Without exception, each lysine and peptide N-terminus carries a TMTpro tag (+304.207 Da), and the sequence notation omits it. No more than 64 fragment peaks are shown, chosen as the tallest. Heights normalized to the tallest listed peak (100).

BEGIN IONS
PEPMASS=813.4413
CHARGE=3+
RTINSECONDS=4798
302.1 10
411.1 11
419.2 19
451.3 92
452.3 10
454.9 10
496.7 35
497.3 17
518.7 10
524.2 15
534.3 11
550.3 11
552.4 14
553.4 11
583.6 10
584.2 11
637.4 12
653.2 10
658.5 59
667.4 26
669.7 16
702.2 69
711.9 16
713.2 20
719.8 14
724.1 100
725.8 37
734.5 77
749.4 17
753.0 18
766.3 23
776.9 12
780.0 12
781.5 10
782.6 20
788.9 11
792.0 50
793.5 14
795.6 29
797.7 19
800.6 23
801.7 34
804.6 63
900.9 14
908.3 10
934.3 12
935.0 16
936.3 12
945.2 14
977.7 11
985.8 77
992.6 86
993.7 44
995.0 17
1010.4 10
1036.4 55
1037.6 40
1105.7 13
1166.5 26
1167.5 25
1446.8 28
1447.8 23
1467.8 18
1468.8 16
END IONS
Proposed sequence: EM(+15.99)ANAAQPSLLPEESVK
Match probability: 0.99
Elemental formula: C93[13C]14H178N22[15N]4O35S
Precursor error: +0.0 ppm
Matched intensity: 49%
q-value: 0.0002
Protein match: Zinc finger CCCH domain-containing protein 8 (Zc3h8, Q9JJ48)
Location: 110-126
Organism: Mus musculus
Annotated peaks: y1 451.3, y2 550.3, y3 637.4, y6 992.6, y6^2+ 496.7, y7 1105.7, y9^2+ 653.2, y10^2+ 702.2, y12^2+ 801.7, b6 908.3, b7 1036.4, b10^2+ 667.4, b11 1446.8, b11^2+ 724.1, b15^2+ 945.2, b10-H2O^2+ 658.5, b16-H2O^2+ 985.8, y4-NH3 or b4-NH3 749.4, y1 M+1 452.3, y6 M+1 993.7, b11 M+1 1447.8

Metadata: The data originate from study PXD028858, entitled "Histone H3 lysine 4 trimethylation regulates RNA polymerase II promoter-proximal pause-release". Sample: Mus musculus. Experimental condition: strain: E14 embryonic stem cells, DPY30-mAID; material: cells; extract: immunoprecipitate; mixed conditions: vehicle (DMSO) 0 h and auxin 8 h; anti-RNA polymerase II and IgG control pull-downs. Protein cleavage by trypsin. Instrument: Orbitrap Fusion Lumos, CID. Fragments were measured at unit resolution, so match them within 0.5 m/z.